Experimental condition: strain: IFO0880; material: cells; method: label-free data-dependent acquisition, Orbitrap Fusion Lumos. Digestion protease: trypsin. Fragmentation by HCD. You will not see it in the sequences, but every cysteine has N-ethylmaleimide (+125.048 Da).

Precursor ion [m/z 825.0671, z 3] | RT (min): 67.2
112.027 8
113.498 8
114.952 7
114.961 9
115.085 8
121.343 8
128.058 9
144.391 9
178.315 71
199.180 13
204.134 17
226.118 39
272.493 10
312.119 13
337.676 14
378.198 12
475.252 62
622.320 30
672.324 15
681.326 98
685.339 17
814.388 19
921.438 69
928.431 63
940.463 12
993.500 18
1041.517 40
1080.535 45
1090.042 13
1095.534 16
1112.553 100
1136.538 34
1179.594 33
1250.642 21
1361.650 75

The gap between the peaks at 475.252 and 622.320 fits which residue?
Gap of 147.068 observed, consistent with residue mass 147.068 for phenylalanine (F).

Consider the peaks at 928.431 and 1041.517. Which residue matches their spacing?
The peaks are 113.086 apart, matching leucine or isoleucine (L/I) with residue mass 113.084.

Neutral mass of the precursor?
From (m/z − 1.00728) × 3 we get 2472.179 Da.

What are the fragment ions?
y2 at 204.13, internal PQ at 226.12, y4 at 378.20, y5 at 475.25, y6 at 622.32, y14-H2O++ at 672.32, y14++ at 681.33, b5 at 685.34, b6 at 814.39, y10 at 921.44, b7 at 928.43, b8 at 1041.52, b9-NH3 at 1095.53, b9 at 1112.55, y12 at 1136.54, y14 at 1361.65

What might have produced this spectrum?
HTLFWENLAPQSQGGGQFPSSGK, probability 0.99

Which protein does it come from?
Superoxide dismutase (RHTO0S_03e03862g, A0A061AKL7, Rhodotorula toruloides), residues 90 to 112 (shared; other genes: 2).

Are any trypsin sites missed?
No missed sites.

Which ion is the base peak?
The ion at m/z 1112.553 is b9, corresponding to the first 9 residues (HTLFWENLA), charge 1+.

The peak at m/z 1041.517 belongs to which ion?
mz=1041.517; ion=b8; description=the first 8 residues (HTLFWENL), charge 1+